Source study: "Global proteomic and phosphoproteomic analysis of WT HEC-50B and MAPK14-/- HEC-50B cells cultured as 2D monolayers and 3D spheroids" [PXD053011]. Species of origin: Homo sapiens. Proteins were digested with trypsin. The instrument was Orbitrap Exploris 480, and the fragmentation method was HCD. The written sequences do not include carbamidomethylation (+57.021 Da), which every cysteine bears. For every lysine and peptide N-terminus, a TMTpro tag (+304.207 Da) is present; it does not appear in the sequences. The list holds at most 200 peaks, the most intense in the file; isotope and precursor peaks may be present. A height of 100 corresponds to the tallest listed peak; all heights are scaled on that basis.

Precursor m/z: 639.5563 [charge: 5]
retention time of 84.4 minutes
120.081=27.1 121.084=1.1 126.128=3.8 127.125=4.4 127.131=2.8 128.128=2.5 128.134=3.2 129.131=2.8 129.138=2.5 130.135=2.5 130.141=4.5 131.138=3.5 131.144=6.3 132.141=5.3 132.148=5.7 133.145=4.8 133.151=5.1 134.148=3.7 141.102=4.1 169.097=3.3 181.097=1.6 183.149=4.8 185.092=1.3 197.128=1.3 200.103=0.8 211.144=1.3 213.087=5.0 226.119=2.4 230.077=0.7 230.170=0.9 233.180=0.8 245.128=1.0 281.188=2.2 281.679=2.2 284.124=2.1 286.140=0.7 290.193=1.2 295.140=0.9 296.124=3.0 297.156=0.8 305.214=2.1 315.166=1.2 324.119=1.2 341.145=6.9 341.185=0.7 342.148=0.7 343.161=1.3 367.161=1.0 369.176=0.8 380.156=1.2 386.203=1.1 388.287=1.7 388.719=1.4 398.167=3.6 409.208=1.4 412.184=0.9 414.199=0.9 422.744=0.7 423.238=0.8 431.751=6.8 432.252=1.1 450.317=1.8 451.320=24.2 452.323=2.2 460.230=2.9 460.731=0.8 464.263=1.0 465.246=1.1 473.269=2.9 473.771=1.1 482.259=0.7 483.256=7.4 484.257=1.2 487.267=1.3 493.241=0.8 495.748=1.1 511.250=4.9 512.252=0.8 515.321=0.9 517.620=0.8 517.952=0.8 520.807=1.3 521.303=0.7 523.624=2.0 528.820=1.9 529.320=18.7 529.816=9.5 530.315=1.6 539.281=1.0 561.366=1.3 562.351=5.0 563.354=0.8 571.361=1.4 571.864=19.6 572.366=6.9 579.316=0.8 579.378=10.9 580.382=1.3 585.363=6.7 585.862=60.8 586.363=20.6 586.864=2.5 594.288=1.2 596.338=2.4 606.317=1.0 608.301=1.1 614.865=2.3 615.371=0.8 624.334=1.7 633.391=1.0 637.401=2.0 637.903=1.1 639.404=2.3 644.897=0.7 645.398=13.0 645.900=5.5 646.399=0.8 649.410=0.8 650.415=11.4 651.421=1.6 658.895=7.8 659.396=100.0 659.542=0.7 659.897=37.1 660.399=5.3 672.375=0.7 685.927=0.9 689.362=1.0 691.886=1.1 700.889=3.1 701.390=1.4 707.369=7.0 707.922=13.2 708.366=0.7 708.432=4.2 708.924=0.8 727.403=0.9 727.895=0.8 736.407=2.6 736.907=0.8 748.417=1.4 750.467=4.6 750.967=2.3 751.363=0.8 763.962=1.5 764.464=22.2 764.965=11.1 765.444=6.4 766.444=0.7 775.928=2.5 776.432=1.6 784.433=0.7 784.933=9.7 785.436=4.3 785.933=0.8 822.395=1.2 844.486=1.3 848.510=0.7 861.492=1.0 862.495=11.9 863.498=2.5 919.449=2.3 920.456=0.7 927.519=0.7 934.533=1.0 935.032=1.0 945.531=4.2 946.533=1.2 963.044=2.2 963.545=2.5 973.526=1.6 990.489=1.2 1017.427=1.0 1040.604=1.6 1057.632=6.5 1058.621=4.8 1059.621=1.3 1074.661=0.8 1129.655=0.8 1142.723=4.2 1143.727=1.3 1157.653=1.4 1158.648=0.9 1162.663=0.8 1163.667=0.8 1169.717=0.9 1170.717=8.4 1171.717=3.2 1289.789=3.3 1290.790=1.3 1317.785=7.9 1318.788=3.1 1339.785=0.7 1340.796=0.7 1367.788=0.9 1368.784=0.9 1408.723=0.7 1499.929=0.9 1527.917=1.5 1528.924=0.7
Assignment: ERPISLGIFPLPAGDGLLT(ph)PDAQK
ID confidence: secure
PTMs: phosphorylation on T19 | Formula: C130[13C]14H236N31[15N]4O43P | Share of listed intensity explained: 78% | Cleavages seen: 13 of 23 | Protein match: C-Jun-amino-terminal kinase-interacting protein 4 (SPAG9, O60271) | Location: 199-222 | Protein's organism: Homo sapiens | Observed mass: 3192.745 Da | Order not shown by the fragments: E1-G7, P12-A13, G14-D15, L17-T19
Fragment assignments:
b9(2+): 659.40
b8(2+): 585.86
b9(2+) isotope: 659.90
Imm-F: 120.08
y1: 451.32
b11(2+): 764.46
b8(2+) isotope: 586.36
b7(2+): 529.32
b10(2+): 707.92
y5: 862.50
y3: 650.42
b11(2+) isotope: 764.97
y2: 579.38
y13-H3PO4(2+): 784.93
b7(2+) isotope: 529.82
b8: 1170.72
b9: 1317.79
PAGD internal: 341.15
y5(2+): 431.75
b7: 1057.63
y4: 765.44
reporter ion: 131.14
reporter ion: 132.15
b9(2+) 2nd isotope: 660.40
reporter ion: 132.14
reporter ion: 133.15
y2-NH3: 562.35
PD internal: 213.09
PAGDGL internal: 511.25
PI-CO internal: 183.15
y7-H3PO4: 1058.62
reporter ion: 133.15
reporter ion: 130.14
reporter ion: 127.13
y13-H3PO4(2+) isotope: 785.44
y6-H3PO4: 945.53
a8: 1142.72
PA-CO internal: 141.10
reporter ion: 126.13
reporter ion: 134.15
PAGDG internal: 398.17
reporter ion: 131.14
PA internal: 169.10
a9: 1289.79
reporter ion: 128.13
b8 isotope: 1171.72
y11-H3PO4(2+): 700.89
b9 isotope: 1318.79
y6-H3PO4(2+): 473.27
reporter ion: 127.13
reporter ion: 129.13
y12-H3PO4(2+): 736.41
reporter ion: 130.14
y5 isotope: 863.50
b8(2+) 2nd isotope: 586.86
reporter ion: 128.13
reporter ion: 129.14
b16(2+) isotope: 963.55
PAG internal: 226.12
y9-H3PO4(2+): 614.87
b16(2+): 963.04
y1 isotope: 452.32
y2-NH3(2+): 281.68
cleaved tag: 305.21
PDA internal: 284.12
b7(2+) 2nd isotope: 530.32
y3 isotope: 651.42
b7-NH3: 1040.60
b11: 1527.92
y11-H3PO4(2+) isotope: 701.39
y4-NH3: 748.42
y2 isotope: 580.38
PD-CO internal: 185.09
y5-H2O: 844.49
a8 isotope: 1143.73
PI internal: 211.14
y2-H2O: 561.37
a9 isotope: 1290.79
GDGL internal: 343.16
y7-H3PO4 isotope: 1059.62
b7-NH3(2+): 520.81
y2(2+): 290.19
y6-H3PO4 isotope: 946.53
y5(2+) isotope: 432.25
Imm-F isotope: 121.08
y6-H3PO4(2+) isotope: 473.77
b15(2+) isotope: 935.03
FP internal: 245.13
b15(2+): 934.53
y3-NH3: 633.39
a11: 1499.93
PDAQ internal: 412.18
y13-H3PO4(2+) 2nd isotope: 785.93
y5-NH3(2+): 423.24
PAGDGL internal isotope: 512.25
AQ internal: 200.10
y9-H3PO4(2+) isotope: 615.37
y12-H3PO4(2+) isotope: 736.91
y2-NH3 isotope: 563.35
y5-H2O(2+): 422.74
PAGD internal isotope: 342.15
GDG internal: 230.08
b13(2+): 848.51
DGL internal: 286.14
y4 isotope: 766.44
b11 isotope: 1528.92
y10-H3PO4(2+): 672.38